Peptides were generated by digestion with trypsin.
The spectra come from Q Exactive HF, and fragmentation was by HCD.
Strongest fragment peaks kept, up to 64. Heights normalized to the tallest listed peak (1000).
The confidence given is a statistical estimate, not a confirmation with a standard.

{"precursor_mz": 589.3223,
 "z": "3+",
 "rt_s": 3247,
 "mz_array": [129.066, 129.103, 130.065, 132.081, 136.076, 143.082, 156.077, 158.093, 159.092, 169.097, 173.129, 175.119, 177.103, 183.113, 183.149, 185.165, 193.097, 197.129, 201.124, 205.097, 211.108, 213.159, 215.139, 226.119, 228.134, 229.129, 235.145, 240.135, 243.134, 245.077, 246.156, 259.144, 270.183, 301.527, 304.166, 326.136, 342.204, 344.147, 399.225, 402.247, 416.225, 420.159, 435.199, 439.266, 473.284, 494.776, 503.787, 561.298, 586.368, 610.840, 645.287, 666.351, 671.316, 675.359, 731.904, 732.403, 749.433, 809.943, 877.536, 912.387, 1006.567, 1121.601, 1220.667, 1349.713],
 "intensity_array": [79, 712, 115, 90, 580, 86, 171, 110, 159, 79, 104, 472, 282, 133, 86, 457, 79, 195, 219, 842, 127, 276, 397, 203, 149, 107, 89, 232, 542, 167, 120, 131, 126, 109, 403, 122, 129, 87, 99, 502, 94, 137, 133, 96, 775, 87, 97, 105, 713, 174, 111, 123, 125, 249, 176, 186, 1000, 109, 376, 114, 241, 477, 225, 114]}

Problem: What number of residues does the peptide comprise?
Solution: Residues: 16.

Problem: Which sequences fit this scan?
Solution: FGVIEVDEKYLAGVAR (99%)

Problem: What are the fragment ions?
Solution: 175.119 -> y1 | 246.156 -> y2 | 402.247 -> y4 | 473.284 -> y5 | 586.368 -> y6 | 749.433 -> y7 | 877.536 -> y8 | 439.266 -> y8^2+ | 1006.567 -> y9 | 503.787 -> y9^2+ | 1121.601 -> y10 | 561.298 -> y10^2+ | 1220.667 -> y11 | 610.840 -> y11^2+ | 1349.713 -> y12 | 675.359 -> y12^2+ | 731.904 -> y13^2+ | 809.943 -> y15^2+ | 205.097 -> b2 | 304.166 -> b3 | 158.093 -> y1-NH3 | 229.129 -> y2-NH3 | 732.403 -> y7-NH3 | 494.776 -> y9-H2O^2+ | 666.351 -> y12-H2O^2+ | 177.103 -> a2 | 129.066 -> internal AG | 185.165 -> internal VI-CO | 213.159 -> internal VI | 215.139 -> internal IE-CO | 228.134 -> internal AGV | 243.134 -> internal IE | 245.077 -> internal DE | 270.183 -> internal GVI | 326.136 -> internal EVD-H2O | 342.204 -> internal VIE | 344.147 -> internal EVD | 399.225 -> internal GVIE | 136.076 -> immonium Y

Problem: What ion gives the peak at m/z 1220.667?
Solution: The signal at m/z 1220.667 is annotated y11: the last 11 residues (VDEKYLAGVAR), charge 1+.

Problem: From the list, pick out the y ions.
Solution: y1, y2, y4, y5, y6, y7, y8, y9, y10, y11, y12, y13 and y15.